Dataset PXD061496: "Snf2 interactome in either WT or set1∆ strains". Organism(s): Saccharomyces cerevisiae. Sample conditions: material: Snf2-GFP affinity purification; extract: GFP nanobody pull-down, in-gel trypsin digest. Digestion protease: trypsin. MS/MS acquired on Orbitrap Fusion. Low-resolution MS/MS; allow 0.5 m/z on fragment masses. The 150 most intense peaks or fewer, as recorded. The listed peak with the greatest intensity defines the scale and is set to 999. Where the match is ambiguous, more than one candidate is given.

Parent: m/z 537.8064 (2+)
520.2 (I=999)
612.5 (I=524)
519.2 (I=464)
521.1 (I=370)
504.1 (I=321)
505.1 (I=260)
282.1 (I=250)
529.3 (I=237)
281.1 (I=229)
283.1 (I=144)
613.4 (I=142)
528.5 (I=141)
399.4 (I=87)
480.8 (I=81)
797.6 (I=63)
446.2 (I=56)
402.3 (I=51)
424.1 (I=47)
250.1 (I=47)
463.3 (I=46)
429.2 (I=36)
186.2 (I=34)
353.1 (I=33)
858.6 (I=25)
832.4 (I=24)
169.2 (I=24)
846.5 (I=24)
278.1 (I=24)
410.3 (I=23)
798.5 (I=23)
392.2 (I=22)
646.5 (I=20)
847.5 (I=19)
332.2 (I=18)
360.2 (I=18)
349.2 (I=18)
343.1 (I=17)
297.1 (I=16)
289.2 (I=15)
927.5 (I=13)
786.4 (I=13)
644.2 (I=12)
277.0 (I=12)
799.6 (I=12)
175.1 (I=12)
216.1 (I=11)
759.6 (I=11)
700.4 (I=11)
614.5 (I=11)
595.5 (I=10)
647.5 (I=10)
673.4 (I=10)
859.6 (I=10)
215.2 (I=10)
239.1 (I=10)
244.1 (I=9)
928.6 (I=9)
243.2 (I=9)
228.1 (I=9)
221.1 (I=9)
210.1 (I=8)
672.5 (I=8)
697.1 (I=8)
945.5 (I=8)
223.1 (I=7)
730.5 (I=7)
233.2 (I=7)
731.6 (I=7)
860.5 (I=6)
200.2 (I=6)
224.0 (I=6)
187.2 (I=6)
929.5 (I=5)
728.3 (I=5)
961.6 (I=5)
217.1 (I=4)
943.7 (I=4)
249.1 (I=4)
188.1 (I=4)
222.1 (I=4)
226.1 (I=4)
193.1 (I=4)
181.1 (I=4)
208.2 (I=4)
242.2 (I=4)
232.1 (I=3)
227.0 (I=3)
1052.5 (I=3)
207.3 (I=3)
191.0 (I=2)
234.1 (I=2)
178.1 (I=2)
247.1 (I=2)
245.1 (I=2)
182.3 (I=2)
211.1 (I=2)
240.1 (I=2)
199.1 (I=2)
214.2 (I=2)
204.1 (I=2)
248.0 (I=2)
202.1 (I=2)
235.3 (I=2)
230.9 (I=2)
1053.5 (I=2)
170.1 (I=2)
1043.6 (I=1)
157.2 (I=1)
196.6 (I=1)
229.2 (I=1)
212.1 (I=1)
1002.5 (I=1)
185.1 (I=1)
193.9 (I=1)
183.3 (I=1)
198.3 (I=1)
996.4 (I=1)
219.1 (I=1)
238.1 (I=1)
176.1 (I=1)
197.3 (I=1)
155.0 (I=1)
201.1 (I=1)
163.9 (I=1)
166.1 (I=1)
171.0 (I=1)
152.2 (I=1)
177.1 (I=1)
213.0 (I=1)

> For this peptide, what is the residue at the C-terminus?
Arginine, R.

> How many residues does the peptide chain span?
8 amino acid residues.

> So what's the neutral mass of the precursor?
First m/z − 1.00728, then × 2: 1073.598 Da.

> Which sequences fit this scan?
NYK[+57.0215]PLINR
Confidence: probable, 90%

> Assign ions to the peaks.
612.5: y5, 281.1: b4^2+, 613.4: y5 isotope, 528.5: p-18^2+, 399.4: y6^2+, 480.8: y7^2+, 797.6: y6, 446.2: b3-17, 402.3: y3, 250.1: a2, 463.3: b3, 278.1: b2, 798.5: y6 isotope

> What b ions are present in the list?
b2, b3 and b4.

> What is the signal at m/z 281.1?
What appears at m/z 281.1 is b4^2+, namely the first 4 residues (NYKP), charge 2+.

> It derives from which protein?
SWI/SNF chromatin-remodeling complex subunit SWI1 (SWI1, P09547), residues 663 to 670.

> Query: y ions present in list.
y3, y5, y6 and y7.